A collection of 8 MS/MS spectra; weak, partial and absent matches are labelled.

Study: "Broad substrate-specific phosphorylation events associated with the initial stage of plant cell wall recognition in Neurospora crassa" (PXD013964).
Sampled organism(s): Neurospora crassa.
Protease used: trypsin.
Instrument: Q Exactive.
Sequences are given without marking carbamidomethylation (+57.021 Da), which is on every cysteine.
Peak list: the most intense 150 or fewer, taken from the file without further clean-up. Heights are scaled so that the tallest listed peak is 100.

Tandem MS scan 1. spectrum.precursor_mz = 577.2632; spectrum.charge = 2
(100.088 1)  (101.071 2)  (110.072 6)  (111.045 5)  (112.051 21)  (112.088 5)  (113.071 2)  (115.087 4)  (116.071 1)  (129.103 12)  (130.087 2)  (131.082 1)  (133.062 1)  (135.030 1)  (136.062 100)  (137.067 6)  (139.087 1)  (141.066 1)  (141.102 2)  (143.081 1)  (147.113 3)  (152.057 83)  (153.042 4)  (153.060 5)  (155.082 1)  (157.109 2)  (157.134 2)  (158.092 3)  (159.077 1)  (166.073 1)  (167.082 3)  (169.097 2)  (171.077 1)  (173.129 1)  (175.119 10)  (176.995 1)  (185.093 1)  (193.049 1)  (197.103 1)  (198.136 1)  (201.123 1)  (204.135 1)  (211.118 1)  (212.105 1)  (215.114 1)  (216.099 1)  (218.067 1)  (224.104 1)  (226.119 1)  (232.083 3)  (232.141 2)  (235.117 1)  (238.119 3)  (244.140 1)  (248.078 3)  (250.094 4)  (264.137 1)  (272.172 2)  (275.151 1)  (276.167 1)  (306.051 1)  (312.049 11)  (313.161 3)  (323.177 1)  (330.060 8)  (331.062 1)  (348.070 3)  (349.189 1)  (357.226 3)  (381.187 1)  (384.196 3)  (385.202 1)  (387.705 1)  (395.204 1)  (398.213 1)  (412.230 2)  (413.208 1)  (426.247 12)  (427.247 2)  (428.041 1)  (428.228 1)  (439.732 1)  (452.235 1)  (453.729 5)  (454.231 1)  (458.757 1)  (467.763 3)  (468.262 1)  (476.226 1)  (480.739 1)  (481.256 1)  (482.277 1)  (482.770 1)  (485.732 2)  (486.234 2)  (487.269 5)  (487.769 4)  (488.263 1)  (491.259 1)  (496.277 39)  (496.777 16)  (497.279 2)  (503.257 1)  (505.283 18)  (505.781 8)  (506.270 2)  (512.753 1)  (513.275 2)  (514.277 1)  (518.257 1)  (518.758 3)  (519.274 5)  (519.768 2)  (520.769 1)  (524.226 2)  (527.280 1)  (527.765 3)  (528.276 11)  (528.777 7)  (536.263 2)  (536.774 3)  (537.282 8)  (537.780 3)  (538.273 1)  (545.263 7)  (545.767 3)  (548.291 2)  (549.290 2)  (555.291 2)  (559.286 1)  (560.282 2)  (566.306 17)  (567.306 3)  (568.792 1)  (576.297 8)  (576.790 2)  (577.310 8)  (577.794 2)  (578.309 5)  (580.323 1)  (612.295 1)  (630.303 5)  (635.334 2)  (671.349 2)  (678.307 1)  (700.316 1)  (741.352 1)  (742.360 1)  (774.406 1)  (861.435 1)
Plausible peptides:
#1 ISRS[Phospho]PGPM[Oxidation]RG [good, 90%]
Marked peaks:
112.088,R-NH3 immonium
173.129,a2
201.123,b2
215.114,y2-NH3
232.141,y2
357.226,b3
412.230,y4-CH4SO
426.247,b4-H3PO4
427.247,b4-H3PO4 M+1
476.226,y4
524.226,b4
528.276,precursor-H3PO4²⁺
528.777,precursor-H3PO4²⁺ M+1
545.263,precursor-CH4SO²⁺
545.767,precursor-CH4SO²⁺ M+1
566.306,y6-CH4SO
567.306,y6-CH4SO M+1
580.323,b6-H3PO4
630.303,y6
678.307,b6

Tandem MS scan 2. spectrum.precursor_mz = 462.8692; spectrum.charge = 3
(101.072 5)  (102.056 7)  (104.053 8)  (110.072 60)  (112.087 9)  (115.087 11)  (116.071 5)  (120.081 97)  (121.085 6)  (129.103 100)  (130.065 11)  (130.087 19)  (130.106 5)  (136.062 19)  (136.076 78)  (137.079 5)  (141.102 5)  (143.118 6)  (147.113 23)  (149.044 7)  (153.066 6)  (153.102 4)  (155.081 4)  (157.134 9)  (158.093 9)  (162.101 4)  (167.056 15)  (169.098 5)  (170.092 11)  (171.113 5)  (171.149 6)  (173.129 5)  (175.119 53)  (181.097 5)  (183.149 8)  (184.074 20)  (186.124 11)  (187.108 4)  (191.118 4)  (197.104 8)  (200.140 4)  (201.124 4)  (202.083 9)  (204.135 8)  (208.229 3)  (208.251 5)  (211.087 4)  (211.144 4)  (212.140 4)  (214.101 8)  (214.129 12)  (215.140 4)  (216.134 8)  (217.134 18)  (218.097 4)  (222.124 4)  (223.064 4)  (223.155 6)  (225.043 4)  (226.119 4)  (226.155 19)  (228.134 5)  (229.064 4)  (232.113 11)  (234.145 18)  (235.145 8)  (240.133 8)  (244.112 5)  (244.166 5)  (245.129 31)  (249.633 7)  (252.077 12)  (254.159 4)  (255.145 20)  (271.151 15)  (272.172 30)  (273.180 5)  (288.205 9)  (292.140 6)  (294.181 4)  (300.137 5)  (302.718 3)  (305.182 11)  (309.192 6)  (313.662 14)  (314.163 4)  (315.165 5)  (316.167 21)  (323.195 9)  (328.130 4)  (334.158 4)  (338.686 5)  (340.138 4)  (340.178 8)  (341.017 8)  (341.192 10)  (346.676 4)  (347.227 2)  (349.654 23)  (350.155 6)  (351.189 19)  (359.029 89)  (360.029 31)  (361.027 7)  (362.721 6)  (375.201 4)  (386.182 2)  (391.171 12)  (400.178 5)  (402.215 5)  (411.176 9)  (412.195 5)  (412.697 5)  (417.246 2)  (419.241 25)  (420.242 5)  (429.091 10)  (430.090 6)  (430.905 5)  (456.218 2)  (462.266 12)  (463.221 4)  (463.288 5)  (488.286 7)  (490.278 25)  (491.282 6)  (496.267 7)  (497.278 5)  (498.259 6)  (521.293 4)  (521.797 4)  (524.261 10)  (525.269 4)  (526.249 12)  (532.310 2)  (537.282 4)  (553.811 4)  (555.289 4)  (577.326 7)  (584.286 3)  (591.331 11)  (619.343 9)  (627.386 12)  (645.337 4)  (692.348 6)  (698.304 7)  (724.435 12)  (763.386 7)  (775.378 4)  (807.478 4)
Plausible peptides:
#1 GRHYS[Phospho]DTAFPR [firm, 99%]
Marked peaks:
110.072,H immonium
112.087,R-NH3 immonium
120.081,F immonium
121.085,F immonium M+1
136.076,Y immonium
137.079,Y immonium M+1
158.093,y1-NH3
175.119,y1
197.104,b2-NH3
214.129,b2
254.159,y2-H2O
255.145,y2-NH3
272.172,y2
292.140,b5-H3PO4²⁺
316.167,internal AFP
323.195,a3
349.654,b6-H3PO4²⁺
350.155,b6-H3PO4²⁺ M+1
351.189,b3
400.178,b7-H3PO4²⁺
402.215,y3-NH3
419.241,y3
420.242,y3 M+1
490.278,y4
491.282,y4 M+1
591.331,y5
698.304,b6-H3PO4
775.378,y7-H3PO4

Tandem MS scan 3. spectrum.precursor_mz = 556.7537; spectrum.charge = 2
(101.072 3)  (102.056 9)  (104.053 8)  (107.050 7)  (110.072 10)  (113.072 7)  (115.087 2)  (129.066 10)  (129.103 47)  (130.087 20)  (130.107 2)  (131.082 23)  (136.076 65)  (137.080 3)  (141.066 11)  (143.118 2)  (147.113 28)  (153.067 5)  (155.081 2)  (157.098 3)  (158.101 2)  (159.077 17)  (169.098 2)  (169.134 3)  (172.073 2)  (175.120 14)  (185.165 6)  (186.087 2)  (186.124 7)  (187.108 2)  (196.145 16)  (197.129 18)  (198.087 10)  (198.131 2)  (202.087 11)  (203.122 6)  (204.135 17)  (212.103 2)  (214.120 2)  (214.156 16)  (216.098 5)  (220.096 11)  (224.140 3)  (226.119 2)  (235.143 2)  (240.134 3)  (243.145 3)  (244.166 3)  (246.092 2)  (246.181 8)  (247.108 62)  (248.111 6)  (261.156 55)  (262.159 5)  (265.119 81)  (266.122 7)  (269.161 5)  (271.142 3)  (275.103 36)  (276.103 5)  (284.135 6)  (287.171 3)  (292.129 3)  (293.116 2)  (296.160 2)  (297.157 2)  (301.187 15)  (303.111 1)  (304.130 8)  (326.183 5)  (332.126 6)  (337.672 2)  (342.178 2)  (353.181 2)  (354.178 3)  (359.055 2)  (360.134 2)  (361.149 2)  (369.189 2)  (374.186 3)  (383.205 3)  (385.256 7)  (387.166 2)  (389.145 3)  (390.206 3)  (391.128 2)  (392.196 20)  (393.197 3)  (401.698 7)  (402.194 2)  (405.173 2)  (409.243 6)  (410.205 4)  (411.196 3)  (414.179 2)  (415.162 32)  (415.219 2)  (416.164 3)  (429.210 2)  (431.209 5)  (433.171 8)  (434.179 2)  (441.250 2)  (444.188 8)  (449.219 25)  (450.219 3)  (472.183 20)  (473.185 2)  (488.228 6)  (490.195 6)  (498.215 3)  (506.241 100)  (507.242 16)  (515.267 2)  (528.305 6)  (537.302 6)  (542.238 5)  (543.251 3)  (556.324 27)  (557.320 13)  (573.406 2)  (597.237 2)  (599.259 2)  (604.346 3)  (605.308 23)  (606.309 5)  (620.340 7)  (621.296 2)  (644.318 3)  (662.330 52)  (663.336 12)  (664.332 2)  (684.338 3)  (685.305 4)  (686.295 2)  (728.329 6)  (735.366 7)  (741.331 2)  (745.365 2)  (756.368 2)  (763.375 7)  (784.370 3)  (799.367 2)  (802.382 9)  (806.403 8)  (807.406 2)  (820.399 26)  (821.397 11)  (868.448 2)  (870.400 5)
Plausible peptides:
#1 EYGTGVGGMGGK [firm, 99%]
Marked peaks:
102.056,a1
104.053,M immonium
129.103,y1-H2O
130.087,y1-NH3
130.107,y1-H2O M+1
131.082,internal GT-CO
136.076,Y immonium
137.080,Y immonium M+1
141.066,internal GT-H2O
147.113,y1
157.098,internal GV
159.077,internal GT
186.124,y2-H2O
187.108,y2-NH3
198.087,internal GTG-H2O
204.135,y2
214.120,internal GVG
216.098,internal GTG
243.145,y3-H2O
246.092,internal GGM
261.156,y3
262.159,y3 M+1
265.119,a2
266.122,a2 M+1
271.142,internal GVGG
275.103,b2-H2O
293.116,b2
303.111,internal GGMG
332.126,b3-H2O
374.186,y4-H2O
392.196,y4
393.197,y4 M+1
401.698,y10-H2O²⁺
402.194,y10-NH3²⁺
433.171,b4-H2O
449.219,y5
450.219,y5 M+1
490.195,b5-H2O
506.241,y6
507.242,y6 M+1
605.308,y7
606.309,y7 M+1
662.330,y8
663.336,y8 M+1
745.365,y9-H2O
763.375,y9
802.382,y10-H2O
820.399,y10
821.397,y10 M+1

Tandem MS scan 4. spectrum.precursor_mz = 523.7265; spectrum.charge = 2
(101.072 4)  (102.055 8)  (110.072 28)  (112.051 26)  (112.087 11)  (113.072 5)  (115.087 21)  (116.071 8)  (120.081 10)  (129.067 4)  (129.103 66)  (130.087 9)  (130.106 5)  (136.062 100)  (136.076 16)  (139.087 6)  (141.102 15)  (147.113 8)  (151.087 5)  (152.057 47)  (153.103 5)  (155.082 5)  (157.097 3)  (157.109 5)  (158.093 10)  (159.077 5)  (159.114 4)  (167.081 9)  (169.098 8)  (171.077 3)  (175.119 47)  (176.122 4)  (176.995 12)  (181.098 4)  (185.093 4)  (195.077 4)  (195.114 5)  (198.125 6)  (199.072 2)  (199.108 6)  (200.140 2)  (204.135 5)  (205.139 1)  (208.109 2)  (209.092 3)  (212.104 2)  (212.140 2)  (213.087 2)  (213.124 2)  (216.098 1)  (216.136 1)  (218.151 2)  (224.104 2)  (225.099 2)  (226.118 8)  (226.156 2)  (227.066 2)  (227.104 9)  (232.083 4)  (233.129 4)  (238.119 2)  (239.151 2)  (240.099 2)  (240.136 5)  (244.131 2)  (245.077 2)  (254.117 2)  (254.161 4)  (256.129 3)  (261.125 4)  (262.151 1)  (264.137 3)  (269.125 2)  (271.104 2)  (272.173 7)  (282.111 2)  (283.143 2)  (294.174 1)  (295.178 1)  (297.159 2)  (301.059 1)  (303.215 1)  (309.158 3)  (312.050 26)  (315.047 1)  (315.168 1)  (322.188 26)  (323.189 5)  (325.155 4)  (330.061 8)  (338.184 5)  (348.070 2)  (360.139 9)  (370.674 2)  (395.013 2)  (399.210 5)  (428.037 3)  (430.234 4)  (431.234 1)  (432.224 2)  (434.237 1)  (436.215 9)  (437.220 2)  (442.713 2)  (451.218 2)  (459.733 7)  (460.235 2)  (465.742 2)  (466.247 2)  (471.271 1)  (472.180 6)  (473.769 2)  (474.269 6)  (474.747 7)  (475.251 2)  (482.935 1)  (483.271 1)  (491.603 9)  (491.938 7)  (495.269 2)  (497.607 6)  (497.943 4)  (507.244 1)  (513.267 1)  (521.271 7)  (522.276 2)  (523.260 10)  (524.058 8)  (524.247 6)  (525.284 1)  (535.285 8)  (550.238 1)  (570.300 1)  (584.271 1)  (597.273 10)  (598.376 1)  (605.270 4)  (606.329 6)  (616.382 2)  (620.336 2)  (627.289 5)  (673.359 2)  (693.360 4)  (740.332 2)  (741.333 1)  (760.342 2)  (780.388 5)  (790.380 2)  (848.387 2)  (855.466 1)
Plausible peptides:
#1 S[Phospho]VSSAVSSSR [good, 90%]
Marked peaks:
112.087,R-NH3 immonium
157.109,y1-H2O
158.093,y1-NH3
169.098,b2-H3PO4
175.119,y1
176.122,y1 M+1
256.129,b3-H3PO4
262.151,y2
436.215,y4
437.220,y4 M+1
474.747,precursor-H3PO4²⁺
475.251,precursor-H3PO4²⁺ M+1
513.267,b6-H3PO4
535.285,y5
606.329,y6
693.360,y7
780.388,y8

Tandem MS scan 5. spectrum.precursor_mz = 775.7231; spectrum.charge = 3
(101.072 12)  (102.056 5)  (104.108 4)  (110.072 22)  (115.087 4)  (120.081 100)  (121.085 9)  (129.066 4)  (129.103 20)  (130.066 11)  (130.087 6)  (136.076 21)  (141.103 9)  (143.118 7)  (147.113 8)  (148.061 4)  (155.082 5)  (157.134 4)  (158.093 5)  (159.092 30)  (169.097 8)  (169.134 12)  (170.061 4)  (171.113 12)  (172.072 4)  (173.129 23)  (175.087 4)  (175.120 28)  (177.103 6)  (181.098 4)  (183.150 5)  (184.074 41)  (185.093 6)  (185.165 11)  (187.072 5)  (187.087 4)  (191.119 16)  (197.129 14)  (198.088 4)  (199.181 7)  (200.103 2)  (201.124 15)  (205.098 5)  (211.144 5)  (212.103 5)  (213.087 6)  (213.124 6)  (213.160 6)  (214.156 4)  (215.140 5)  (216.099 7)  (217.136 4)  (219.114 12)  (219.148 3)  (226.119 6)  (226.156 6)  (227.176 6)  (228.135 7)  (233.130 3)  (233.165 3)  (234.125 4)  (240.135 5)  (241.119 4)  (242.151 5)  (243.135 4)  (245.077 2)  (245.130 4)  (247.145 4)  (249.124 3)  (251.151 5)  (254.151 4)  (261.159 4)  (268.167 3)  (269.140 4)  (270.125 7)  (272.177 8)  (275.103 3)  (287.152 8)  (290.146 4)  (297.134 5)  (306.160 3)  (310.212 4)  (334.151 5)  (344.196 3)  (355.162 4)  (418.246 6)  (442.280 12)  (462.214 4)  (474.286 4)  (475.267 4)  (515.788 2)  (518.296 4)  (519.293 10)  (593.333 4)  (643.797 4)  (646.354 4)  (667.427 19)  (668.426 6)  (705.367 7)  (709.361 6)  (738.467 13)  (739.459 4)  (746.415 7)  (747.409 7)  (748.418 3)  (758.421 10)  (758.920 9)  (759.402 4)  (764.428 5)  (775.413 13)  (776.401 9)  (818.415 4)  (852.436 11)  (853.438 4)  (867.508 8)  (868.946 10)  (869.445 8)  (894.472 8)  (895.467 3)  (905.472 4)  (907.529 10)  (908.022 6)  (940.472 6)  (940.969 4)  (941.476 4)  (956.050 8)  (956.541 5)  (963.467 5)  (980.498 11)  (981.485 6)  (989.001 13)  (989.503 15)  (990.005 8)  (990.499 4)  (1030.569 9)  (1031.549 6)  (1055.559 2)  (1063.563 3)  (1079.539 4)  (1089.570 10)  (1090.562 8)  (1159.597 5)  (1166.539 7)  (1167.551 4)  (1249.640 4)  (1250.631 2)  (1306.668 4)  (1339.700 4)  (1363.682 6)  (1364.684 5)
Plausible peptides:
#1 QWFWNSLGFEYEAPKPVAR [firm, 99%]
Marked peaks:
101.072,a1
102.056,E immonium
120.081,F immonium
121.085,F immonium M+1
136.076,Y immonium
158.093,y1-NH3
159.092,W immonium
175.120,y1
268.167,internal PVA
287.152,a2
297.134,b2-H2O
442.280,y4
462.214,b3
515.788,y9²⁺
667.427,y6
668.426,y6 M+1
738.467,y7
867.508,y8
1030.569,y9
1159.597,y10
1166.539,b9
1167.551,b9 M+1
1306.668,y11
1363.682,y12
1364.684,y12 M+1

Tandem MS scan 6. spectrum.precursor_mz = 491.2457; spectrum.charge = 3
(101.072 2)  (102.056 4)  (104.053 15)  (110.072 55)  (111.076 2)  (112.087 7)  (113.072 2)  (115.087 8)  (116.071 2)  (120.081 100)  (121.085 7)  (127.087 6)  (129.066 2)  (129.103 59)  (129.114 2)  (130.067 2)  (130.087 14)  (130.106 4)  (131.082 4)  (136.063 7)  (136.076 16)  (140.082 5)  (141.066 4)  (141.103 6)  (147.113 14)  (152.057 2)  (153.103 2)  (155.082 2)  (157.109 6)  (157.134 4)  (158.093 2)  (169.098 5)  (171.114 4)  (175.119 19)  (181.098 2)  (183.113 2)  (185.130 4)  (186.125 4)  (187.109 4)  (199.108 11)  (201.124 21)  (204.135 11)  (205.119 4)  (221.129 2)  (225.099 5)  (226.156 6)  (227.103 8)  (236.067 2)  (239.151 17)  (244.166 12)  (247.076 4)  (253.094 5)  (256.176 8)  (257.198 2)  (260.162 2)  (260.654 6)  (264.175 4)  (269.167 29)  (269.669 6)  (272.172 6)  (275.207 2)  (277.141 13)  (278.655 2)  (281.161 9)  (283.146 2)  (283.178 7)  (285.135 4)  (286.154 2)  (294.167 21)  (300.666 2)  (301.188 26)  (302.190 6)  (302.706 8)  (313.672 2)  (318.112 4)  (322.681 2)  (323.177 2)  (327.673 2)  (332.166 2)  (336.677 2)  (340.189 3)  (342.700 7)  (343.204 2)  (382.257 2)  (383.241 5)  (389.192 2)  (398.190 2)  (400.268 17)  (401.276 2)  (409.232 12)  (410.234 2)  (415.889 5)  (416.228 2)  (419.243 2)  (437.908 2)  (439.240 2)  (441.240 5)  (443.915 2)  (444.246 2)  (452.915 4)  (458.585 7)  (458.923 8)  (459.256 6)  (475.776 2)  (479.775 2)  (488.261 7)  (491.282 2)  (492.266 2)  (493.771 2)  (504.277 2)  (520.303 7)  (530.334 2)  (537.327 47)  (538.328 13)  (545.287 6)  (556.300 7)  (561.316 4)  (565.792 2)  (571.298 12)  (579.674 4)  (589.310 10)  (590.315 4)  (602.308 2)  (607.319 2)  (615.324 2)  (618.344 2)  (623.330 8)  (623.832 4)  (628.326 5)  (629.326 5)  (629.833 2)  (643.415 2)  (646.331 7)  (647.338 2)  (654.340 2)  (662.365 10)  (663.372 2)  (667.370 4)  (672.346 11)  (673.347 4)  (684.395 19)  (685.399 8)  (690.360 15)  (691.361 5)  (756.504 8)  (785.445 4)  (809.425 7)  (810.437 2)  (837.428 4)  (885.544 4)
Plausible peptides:
#1 VRYS[Phospho]TTFHRPK [good, 85%]
#2 VRYST[Phospho]TFHRPK [speculative, 15%]
Marked peaks, assuming the first:
110.072,H immonium
111.076,H immonium M+1
112.087,R-NH3 immonium
120.081,b2-NH3²⁺
129.103,y1-H2O
129.114,R immonium
130.087,y1-NH3
136.076,Y immonium
147.113,y1
226.156,y2-H2O
239.151,b2-NH3
244.166,y2
256.176,b2
260.654,y4-NH3²⁺
269.167,y4²⁺
269.669,y4²⁺ M+1
285.135,internal FH
294.167,internal HR
342.700,y5²⁺
343.204,y5²⁺ M+1
382.257,y3-H2O
383.241,y3-NH3
400.268,y3
419.243,b3
441.240,internal FHR
458.585,precursor-H3PO4³⁺
458.923,precursor-H3PO4³⁺ M+1
459.256,precursor-H3PO4³⁺ M+2
488.261,b4-H3PO4
520.303,y4-NH3
537.327,y4
538.328,y4 M+1
565.792,b9-H3PO4²⁺
589.310,b5-H3PO4
590.315,b5-H3PO4 M+1
667.370,y5-NH3
684.395,y5
685.399,y5 M+1
690.360,b6-H3PO4
691.361,b6-H3PO4 M+1
785.445,y6
837.428,b7-H3PO4

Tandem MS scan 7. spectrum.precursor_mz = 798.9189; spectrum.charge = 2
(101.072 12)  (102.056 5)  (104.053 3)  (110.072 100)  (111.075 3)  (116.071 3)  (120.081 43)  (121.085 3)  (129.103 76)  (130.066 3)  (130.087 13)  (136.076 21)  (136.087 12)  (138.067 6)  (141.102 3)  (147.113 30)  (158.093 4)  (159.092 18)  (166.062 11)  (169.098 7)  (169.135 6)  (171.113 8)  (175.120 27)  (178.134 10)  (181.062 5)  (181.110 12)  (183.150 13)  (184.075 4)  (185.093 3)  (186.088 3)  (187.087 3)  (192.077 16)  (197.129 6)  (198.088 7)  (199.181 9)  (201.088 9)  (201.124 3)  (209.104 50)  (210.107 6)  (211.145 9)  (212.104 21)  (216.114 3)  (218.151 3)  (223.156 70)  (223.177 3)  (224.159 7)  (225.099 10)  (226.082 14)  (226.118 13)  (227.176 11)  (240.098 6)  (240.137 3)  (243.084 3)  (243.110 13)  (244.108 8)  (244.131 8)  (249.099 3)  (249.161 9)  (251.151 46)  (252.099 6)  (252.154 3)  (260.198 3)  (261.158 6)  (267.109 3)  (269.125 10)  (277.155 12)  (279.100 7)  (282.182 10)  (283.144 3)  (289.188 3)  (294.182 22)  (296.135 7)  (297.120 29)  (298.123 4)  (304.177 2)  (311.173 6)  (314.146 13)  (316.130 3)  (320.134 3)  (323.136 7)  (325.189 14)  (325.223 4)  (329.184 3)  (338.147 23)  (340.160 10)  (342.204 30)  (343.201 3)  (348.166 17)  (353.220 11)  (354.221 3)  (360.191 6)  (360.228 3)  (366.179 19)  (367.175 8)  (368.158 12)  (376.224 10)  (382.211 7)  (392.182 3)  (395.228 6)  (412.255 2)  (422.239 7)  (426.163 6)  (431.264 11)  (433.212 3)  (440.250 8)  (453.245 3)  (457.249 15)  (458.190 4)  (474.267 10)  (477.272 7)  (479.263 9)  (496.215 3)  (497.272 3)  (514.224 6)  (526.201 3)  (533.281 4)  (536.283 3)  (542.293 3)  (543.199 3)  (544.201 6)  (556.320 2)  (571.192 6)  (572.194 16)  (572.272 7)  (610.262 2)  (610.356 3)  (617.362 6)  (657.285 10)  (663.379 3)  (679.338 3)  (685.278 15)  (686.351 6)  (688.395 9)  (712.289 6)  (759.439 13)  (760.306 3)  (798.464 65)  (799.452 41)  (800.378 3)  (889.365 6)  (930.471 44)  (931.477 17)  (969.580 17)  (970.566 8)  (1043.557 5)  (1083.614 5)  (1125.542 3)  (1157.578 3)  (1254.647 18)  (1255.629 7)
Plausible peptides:
#1 QNAAENPIAASVAAAAK [firm, 99%]
Marked peaks:
101.072,a1
102.056,E immonium
129.103,y1-H2O
130.087,y1-NH3
147.113,y1
201.124,y2-NH3
218.151,y2
225.099,b2-H2O
226.082,b2-NH3
243.110,b2
289.188,y3
296.135,b3-H2O
297.120,b3-NH3
298.123,b3-NH3 M+1
314.146,b3
343.201,y4-NH3
360.228,y4
367.175,b4-H2O
368.158,b4-NH3
431.264,y5
496.215,b5-H2O
514.224,b5
610.262,b6-H2O
617.362,y7
688.395,y8
759.439,y9
969.580,y11
1083.614,y12

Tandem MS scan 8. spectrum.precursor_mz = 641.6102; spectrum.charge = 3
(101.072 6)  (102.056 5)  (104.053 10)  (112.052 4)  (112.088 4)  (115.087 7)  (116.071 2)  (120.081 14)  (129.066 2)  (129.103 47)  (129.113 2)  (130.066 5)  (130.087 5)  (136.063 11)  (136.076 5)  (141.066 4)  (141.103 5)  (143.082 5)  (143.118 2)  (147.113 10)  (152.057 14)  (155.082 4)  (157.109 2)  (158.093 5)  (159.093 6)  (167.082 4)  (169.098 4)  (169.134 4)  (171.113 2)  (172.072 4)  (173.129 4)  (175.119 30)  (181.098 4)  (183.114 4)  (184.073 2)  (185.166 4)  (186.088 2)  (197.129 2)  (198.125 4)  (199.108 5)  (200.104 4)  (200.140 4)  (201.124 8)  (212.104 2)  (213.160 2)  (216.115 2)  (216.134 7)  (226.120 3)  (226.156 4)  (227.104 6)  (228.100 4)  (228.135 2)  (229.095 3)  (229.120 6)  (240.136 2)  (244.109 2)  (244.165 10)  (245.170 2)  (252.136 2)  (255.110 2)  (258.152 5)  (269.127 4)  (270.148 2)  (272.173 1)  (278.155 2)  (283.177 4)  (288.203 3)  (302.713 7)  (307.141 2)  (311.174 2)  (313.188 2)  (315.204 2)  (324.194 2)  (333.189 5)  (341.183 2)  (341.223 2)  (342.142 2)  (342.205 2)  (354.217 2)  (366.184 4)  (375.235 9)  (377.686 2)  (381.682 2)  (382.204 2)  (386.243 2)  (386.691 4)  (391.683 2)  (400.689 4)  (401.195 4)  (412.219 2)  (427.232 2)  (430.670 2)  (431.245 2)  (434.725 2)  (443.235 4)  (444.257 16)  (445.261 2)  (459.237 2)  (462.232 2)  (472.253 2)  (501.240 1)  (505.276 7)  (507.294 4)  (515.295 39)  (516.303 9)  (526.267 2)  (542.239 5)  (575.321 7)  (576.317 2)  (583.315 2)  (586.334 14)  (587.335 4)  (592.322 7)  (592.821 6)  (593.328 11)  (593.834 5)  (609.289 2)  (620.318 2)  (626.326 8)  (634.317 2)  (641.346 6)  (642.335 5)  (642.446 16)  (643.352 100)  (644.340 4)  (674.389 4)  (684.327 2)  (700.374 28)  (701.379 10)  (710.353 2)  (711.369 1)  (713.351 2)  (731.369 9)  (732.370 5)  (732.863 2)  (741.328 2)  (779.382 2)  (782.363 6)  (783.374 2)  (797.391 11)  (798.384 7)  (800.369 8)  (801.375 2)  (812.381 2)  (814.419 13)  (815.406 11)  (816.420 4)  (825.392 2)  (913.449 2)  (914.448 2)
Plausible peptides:
#1 SKGWGGAS[Phospho]SLNGGAAS[Phospho]SLR [fair, 70%]
#2 SKGWGGASS[Phospho]LNGGAAS[Phospho]SLR [speculative, 25%]
Marked peaks, assuming the first:
101.072,internal GA-CO
112.088,R-NH3 immonium
115.087,internal AA-CO
129.066,internal GA
129.113,R immonium
143.082,internal AA
157.109,y1-H2O
158.093,y1-NH3
159.093,W immonium
172.072,internal NG
173.129,internal SL-CO
175.119,y1
183.114,internal SL-H2O
186.088,internal GGA
198.125,b2-H2O
199.108,b2-NH3
200.104,internal GAA
200.140,internal LN-CO
201.124,internal SL
216.115,internal GW-CO
216.134,b2
228.135,internal LN
229.095,internal NGG
244.109,internal GW
258.152,y5-H3PO4²⁺
288.203,y2
307.141,y5²⁺
375.235,y3
400.689,b9-H3PO4²⁺
444.257,y4-H3PO4
445.261,y4-H3PO4 M+1
459.237,b4
515.295,y5-H3PO4
516.303,y5-H3PO4 M+1
542.239,y4
586.334,y6-H3PO4
587.335,y6-H3PO4 M+1
643.352,y7-H3PO4
700.374,y8-H3PO4
701.379,y8-H3PO4 M+1
741.328,y7
800.369,b9-H3PO4
801.375,b9-H3PO4 M+1
814.419,y9-H3PO4
913.449,b10-H3PO4
914.448,b10-H3PO4 M+1